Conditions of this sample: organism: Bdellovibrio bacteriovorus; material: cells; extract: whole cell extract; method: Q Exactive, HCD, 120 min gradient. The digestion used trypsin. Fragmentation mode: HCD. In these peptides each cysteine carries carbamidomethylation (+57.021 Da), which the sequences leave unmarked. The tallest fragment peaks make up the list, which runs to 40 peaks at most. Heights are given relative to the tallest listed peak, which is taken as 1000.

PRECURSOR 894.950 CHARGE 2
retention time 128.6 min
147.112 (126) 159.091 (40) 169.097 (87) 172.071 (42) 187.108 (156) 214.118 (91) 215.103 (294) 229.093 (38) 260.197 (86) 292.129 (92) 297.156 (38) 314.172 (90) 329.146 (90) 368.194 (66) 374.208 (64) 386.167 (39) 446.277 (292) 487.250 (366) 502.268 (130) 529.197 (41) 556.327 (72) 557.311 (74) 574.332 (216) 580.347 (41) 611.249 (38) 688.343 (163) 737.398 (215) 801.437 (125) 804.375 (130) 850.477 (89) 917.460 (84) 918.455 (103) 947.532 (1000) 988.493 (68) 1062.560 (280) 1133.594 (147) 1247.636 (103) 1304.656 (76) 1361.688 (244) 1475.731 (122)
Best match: VDVNGGNADPLYQWLK
Confidence: very high
Modifications: none
Intensity explained: 79%
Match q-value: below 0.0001
Protein: Glutathione peroxidase (bsaA, Q6MQE8)
Observed mass: 1787.885 Da
Residues the ladder does not order: V1-D2
Fragment matches: y1 at 147.11; Imm-W at 159.09; internal NG at 172.07; a2 at 187.11; internal VN at 214.12; b2 at 215.10; internal NGG at 229.09; y2 at 260.20; internal YQ at 292.13; b3 at 314.17; internal DVN at 329.15; internal PLY at 374.21; internal DVNG at 386.17; y3 at 446.28; internal PLYQ at 502.27; y4-H2O at 556.33; y4-NH3 at 557.31; y4 at 574.33; internal PLYQW at 688.34; y5 at 737.40; y6 at 850.48; y7 at 947.53; y8 at 1062.56; y9 at 1133.59; y10 at 1247.64; y11 at 1304.66; y12 at 1361.69; y13 at 1475.73
Probable co-eluting peptide: GPAAALVQAAYYDDVDAALTTDPNEK/3 at m/z 893.77, with b4 at 297.16; b5 at 368.19; y4 at 487.25; b7 at 580.35; y7 at 804.38; y8 at 917.46; y9 at 988.49